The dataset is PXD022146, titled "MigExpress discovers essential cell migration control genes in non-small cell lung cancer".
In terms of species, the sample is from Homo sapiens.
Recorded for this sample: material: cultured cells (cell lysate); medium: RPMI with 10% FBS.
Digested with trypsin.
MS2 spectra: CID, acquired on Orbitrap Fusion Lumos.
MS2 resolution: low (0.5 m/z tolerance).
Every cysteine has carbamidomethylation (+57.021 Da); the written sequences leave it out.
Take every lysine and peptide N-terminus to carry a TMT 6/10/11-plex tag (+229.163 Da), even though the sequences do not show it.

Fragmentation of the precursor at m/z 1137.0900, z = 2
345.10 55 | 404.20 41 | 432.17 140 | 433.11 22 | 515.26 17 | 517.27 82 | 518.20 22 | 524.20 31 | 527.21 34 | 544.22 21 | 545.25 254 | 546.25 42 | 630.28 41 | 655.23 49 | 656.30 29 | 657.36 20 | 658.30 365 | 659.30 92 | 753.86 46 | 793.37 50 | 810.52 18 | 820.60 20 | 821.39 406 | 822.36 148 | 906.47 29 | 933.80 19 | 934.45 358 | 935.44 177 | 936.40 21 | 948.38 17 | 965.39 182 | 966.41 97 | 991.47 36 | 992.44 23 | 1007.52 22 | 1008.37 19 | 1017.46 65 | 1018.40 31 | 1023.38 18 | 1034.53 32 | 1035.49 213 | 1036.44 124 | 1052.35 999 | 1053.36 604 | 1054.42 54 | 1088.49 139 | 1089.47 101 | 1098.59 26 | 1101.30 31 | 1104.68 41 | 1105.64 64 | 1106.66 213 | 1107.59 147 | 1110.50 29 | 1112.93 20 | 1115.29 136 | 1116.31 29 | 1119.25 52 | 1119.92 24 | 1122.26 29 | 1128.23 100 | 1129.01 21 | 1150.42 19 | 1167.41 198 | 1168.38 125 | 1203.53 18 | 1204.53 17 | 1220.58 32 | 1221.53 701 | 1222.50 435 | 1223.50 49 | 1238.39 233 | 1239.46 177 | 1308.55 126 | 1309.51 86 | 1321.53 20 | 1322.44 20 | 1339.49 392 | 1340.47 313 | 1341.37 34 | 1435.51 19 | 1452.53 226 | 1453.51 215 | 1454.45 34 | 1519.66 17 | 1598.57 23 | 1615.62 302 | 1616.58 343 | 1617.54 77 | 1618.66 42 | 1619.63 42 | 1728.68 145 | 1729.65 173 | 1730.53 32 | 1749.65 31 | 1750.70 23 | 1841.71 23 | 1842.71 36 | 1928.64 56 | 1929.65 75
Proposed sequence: DSIIYLTADSPNVMTTFR
How sure: 0.99
Alternatives: n/a
Formula: C98[13C]4H162N23[15N]O32S; Calculated monoisotopic mass: 2272.1612 Da; Precursor error: +1.9 ppm; Bond coverage: 13 of 17; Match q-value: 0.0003; Source protein: tRNA methyltransferase 10 homolog C (TRMT10C, Q7L0Y3); Location: 285-302; Species: Homo sapiens; Order not shown by the fragments: P11-N12, T15-R18
Peak annotations: y9 1052.35; b9 1221.53; y9 isotope 1053.36; b9 isotope 1222.50; b5 821.39; y12 1339.49; b4 658.30; b6 934.45; y14 isotope 1616.58; y12 isotope 1340.47; y14 1615.62; b3 545.25; y11 1238.39; y13 1452.53; y13 isotope 1453.51; b7 1035.49; b8 1106.66; y10 1167.41; y8 965.39; b6 isotope 935.44; y11 isotope 1239.46; y15 isotope 1729.65; b5 isotope 822.36; b8 isotope 1107.59; y15 1728.68; b2 432.17; b8-H2O 1088.49; b10 1308.55; y10 isotope 1168.38; b7 isotope 1036.44; b8-H2O isotope 1089.47; parent-H2O++ 1128.23; y8 isotope 966.41; b4 isotope 659.30; b10 isotope 1309.51; a3 517.27; b7-H2O 1017.46; b1 345.10; a5 793.37; y5 655.23; b3 isotope 546.25; a2 404.20; a4 630.28; b3-H2O 527.21; y11-H2O 1220.58; y9-H2O 1034.53; b14 1749.65; y4 524.20; a6 906.47; y16 1841.71; y14-NH3 1598.57; b14 isotope 1750.70; a7 1007.52; b2 isotope 433.11; y12-H2O 1321.53; y10-NH3 1150.42; b9-H2O 1203.53; b12 1519.66; y8-NH3 948.38